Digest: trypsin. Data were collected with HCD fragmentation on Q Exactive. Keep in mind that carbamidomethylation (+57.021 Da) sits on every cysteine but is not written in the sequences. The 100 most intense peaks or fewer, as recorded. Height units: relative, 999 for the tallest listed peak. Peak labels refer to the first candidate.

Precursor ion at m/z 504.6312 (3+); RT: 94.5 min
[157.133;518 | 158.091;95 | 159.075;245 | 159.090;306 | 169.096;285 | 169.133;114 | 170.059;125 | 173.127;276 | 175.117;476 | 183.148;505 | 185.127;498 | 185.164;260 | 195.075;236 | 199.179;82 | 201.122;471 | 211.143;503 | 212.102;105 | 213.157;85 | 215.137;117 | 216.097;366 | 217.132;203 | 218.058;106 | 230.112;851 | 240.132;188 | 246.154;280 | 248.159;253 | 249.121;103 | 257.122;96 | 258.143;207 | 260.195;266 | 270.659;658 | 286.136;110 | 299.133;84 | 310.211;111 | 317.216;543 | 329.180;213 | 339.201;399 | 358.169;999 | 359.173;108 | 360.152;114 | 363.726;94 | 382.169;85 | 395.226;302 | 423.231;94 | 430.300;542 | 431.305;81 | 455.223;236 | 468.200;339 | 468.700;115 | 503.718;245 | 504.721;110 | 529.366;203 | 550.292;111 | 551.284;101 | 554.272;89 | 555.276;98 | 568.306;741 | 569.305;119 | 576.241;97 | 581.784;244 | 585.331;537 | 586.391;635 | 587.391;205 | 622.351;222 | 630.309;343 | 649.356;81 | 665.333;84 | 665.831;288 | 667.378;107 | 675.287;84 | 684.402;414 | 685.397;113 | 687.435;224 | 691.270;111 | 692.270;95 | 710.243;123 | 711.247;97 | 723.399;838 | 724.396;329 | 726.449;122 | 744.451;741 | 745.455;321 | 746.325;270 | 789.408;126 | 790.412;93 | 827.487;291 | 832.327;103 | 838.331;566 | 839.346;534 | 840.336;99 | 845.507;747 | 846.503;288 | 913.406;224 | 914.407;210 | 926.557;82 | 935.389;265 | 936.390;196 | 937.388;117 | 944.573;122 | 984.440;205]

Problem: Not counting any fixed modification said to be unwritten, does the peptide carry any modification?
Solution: Nope.

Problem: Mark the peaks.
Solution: 260.195 [y2 +IK]; 317.216 [y3 +G]; 430.300 [y4 +L]; 529.366 [y5 +V]; 586.391 [y6 +G]; 687.435 [y7 +T]; 744.451 [y8 +G]; 845.507 [y9 +T]; 944.573 [y10 +V]; 230.112 [b2 +TQ]; 358.169 [b3 +Q]; 455.223 [b4 +P]; 568.306 [b5 +I]; 667.378 [b6 +V]; 726.449 [y8-H2O]; 363.726 [y8-H2O²⁺]; 827.487 [y9-H2O]; 926.557 [y10-H2O]; 212.102 [b2-H2O]; 550.292 [b5-H2O]; 551.284 [b5-NH3]; 649.356 [b6-H2O]; 216.097 [internal-GTG]; 240.132 [internal-VTG-H2O]; 258.143 [internal-VTG]; 310.211 [internal-PIV]; 339.201 [internal-QPI]; 359.173 [b3 13C]; 431.305 [y4 13C]; 569.305 [b5 13C]; 587.391 [y6 13C]; 745.455 [y8 13C]; 846.503 [y9 13C]

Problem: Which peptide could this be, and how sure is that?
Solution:
  TQQPIVTGTGVLGIK 99%

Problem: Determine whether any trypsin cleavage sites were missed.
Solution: Missed cleavages: none.

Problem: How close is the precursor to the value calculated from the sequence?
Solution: m/z calculated: 504.6312. Resulting error: -0.1 ppm.

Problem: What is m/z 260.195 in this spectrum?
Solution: Identity of m/z 260.195: y2 - the last 2 residues (IK), charge 1+.

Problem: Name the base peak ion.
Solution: The signal at m/z 358.169 corresponds to b3, namely the first 3 residues (TQQ), charge 1+.